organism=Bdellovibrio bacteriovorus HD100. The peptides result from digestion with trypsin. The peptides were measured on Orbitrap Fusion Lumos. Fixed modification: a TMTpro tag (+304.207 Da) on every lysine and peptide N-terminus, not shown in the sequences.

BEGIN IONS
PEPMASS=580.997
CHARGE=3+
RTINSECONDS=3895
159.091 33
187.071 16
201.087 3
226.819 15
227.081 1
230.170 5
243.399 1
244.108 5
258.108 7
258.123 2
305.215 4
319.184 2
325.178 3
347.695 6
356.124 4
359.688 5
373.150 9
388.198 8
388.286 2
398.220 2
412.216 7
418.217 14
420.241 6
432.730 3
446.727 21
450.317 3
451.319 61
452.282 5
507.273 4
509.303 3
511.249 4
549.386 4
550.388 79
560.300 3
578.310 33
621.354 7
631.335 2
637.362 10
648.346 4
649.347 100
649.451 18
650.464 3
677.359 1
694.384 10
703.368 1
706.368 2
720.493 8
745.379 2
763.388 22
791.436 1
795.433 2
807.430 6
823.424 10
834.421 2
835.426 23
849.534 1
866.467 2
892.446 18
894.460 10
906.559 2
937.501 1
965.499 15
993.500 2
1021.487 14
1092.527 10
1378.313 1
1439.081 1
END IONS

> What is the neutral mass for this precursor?
The value is 1739.969 Da, the product of (m/z − 1.00728) and 3.

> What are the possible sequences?
DSAAWGEAVVK [high]

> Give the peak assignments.
159.091 imm. W, 187.071 internal GE, 201.087 internal EA, 244.108 internal WG, 258.108 internal GEA, 258.123 internal AW, 305.215 whole tag, 373.150 internal WGE, 420.241 b1, 451.319 y1, 507.273 b2, 550.388 y2, 560.300 b3-H2O, 578.310 b3, 621.354 a4, 631.335 b4-H2O, 649.347 b4, 649.451 y3, 720.493 y4, 807.430 a5, 835.426 b5, 849.534 y5, 892.446 b6, 906.559 y6, 993.500 a7, 1021.487 b7, 1092.527 b8

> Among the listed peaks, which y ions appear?
y1, y2, y3, y4, y5 and y6.

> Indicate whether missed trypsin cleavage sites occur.
No missed cleavages.

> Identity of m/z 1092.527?
Assignment for m/z 1092.527: b8, i.e. the first 8 residues (DSAAWGEA), charge 1+.

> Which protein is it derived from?
Cell morphology protein (Bd2392, Q6MKJ6), residues 205 to 215.